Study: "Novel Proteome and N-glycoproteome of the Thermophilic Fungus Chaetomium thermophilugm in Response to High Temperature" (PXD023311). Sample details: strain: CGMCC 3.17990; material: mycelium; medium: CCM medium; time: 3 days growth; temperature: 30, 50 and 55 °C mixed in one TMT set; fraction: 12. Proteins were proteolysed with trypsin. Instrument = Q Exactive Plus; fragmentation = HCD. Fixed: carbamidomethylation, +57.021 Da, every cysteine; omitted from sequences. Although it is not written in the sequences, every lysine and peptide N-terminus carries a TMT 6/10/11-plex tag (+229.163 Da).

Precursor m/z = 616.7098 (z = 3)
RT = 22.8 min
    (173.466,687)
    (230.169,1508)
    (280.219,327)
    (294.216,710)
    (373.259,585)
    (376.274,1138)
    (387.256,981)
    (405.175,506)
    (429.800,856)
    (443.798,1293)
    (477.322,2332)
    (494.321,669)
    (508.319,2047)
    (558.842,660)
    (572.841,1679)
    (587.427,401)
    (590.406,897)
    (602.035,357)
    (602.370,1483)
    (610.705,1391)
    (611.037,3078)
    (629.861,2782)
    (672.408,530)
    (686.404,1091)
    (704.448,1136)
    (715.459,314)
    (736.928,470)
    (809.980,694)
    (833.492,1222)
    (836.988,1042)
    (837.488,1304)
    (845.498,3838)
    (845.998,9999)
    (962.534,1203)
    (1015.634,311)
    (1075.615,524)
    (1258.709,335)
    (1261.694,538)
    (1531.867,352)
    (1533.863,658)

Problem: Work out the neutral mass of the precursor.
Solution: M = (m/z − 1.00728) × 3 = 1847.108 Da.

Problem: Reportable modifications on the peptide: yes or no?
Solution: No, there is none to report.

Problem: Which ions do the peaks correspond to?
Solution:
y1 +K 376.274
y2 +T 477.322
y3 +L 590.406
y4 +N 704.448
y5 +E 833.492
y6 +E 962.534
y7 +L 1075.615
y8 +W 1261.694
b1 +K 587.427
b1++ 294.216
b2++ +W 387.256
b3++ +L 443.798
b4 +E 1015.634
b4++ 508.319
b5++ +E 572.841
b6 +N 1258.709
b6++ 629.861
b7++ +L 686.404
b8++ +T 736.928
parent-H2O+++ 610.705
parent-NH3+++ 611.037
cleaved tag 230.169

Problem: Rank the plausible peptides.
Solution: KWLEENLTK
Estimated probability: 99%